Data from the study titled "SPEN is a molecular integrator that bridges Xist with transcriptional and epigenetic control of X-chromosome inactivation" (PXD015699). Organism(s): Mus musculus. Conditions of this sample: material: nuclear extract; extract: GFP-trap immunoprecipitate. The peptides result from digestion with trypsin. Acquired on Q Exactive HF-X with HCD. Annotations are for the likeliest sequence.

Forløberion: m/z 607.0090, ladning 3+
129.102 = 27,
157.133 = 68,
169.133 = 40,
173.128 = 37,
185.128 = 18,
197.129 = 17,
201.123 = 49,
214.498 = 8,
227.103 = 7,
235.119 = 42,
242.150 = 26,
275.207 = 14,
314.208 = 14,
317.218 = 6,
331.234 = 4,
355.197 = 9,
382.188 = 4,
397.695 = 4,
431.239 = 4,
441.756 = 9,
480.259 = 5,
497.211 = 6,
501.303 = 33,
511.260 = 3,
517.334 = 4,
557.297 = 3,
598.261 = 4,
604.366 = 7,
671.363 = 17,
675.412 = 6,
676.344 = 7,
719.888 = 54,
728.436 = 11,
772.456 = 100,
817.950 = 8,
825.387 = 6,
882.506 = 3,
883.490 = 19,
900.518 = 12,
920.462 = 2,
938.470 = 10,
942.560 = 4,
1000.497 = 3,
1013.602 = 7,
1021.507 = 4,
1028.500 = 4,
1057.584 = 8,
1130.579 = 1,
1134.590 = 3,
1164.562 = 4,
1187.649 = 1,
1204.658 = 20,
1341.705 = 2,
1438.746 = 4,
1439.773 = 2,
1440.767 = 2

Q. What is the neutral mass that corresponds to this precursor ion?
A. Multiplying (m/z − 1.00728) by 3 gives a neutral mass of 1818.005 Da.

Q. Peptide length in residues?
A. The peptide is 16 residues long.

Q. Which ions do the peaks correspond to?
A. 275.207 y2; 501.303 y4; 728.436 y6; 942.560 y8; 1057.584 y9; 1204.658 y10; 1341.705 y11; 671.363 y11++; 719.888 y12++; 817.950 y14++; 185.128 b2; 129.102 y1-H2O; 242.150 y4-H2O++; 157.133 a2; 355.197 internal-PEK; 382.188 internal-PHF; 431.239 internal-PVPH; 497.211 internal-PHFD; 598.261 internal-PHFDT

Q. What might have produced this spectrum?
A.
#1 ALPVPHFDTINLPEKK (0.99)

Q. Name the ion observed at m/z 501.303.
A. That peak, m/z 501.303, is y4: the last 4 residues (PEKK), charge 1+.

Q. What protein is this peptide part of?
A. Targeting protein for Xklp2 (Tpx2, A2APB8), residues 567 to 582.

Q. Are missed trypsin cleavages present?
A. Yes, 1; the enzyme did not cut after K15.

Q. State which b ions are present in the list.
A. b2.